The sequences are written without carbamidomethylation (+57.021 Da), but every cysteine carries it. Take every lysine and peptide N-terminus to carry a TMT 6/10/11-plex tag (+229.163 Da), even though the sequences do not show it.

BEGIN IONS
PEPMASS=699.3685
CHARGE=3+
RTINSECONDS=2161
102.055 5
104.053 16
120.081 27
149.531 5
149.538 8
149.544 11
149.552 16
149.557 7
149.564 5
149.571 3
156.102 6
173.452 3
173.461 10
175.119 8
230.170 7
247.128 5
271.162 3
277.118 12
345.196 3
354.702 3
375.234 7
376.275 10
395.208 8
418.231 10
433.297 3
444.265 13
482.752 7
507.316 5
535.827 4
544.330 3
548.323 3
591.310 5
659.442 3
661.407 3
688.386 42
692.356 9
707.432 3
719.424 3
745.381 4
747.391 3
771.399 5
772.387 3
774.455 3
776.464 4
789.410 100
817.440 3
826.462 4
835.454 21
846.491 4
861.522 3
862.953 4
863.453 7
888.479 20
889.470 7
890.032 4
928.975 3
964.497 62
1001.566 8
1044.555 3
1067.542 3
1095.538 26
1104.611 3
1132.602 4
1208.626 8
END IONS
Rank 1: DVPFFEMLVPTTDTVR
Assignment confidence: 99%
Alternative assignments: none
Modified residues: only the fixed ones; Molecular formula: C93[13C]4H151N20[15N]O28S; Calculated mass: 2095.0863 Da; Mass error: -1.2 ppm; Share of listed intensity explained: 68%; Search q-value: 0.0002; Protein: Dynein axonemal heavy chain 6 (DNAH6, Q9C0G6); Protein's organism: Homo sapiens; Residues the ladder does not order: P3-F4, T12-D13, T14-V15
Peaks accounted for:
102.06 imm. E
104.05 imm. M
120.08 imm. F
175.12 y1
230.17 cleaved tag
277.12 internal FE
345.20 b1
375.23 y3
395.21 y7(2+)
444.27 b2
591.31 y5
688.39 b4
692.36 y6
771.40 y7-18
772.39 y7-17
789.41 y7
817.44 b5-18
835.45 b5
888.48 y8
964.50 b6
1001.57 y9
1067.54 a7
1095.54 b7
1132.60 y10
1208.63 b8

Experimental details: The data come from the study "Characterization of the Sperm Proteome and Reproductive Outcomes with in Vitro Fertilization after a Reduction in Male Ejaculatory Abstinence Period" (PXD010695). Source organism: Homo sapiens. Recorded for this sample: material: sperm from semen; clinical group: normal. Proteins were subjected to digestion with trypsin. Which instrument and fragmentation? Orbitrap Fusion and HCD.